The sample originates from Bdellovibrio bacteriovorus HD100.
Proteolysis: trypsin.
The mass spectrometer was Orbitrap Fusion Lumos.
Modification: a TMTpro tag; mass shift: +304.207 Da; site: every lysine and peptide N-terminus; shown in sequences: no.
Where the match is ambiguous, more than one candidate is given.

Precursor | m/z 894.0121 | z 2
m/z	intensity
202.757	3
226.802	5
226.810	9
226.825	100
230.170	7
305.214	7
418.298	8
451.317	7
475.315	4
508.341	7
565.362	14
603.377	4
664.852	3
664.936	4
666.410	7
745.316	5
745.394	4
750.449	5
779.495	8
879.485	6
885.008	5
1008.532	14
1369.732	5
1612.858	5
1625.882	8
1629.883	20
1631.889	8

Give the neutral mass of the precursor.
A neutral mass of 1786.010 Da follows from (m/z − 1.00728) × 2.

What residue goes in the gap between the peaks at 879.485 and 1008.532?
For a gap of 129.047, the match is glutamate (E), with residue mass 129.043.

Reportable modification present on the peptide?
No modification to report.

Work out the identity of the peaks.
451.317 = y1 +K; 508.341 = y2 +G; 565.362 = y3 +G; 666.410 = y4 +T; 779.495 = y5 +L; 1369.732 = y10; 418.298 = b1 +L; 475.315 = b2 +G; 603.377 = b3 +Q; 750.449 = b4 +F; 879.485 = b5 +E; 1008.532 = b6 +E; 885.008 = parent-H2O++; 305.214 = tag ion

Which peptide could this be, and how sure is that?
LGQFEELTGGK (high, 99%)

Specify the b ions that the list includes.
b1, b2, b3, b4, b5 and b6.